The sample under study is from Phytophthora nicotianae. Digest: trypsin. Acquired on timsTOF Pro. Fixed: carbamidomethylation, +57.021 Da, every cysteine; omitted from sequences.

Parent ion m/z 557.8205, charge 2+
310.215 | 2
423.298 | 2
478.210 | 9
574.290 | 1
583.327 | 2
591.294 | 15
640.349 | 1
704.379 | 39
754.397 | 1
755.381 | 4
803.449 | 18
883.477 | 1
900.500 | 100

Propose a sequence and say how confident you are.
TLPVILCGNK, almost certain, 99%

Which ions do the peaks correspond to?
mz,ion
478.210,y4
591.294,y5
704.379,y6
803.449,y7
900.500,y8
883.477,y8-NH3
310.215,internal LPV
423.298,internal LPVI
583.327,internal PVILC
640.349,internal PVILCG

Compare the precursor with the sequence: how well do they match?
+4.3 ppm, based on a calculated m/z of 557.8181.

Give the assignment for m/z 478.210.
The signal at m/z 478.210 corresponds to y4, namely the last 4 residues (CGNK), charge 1+.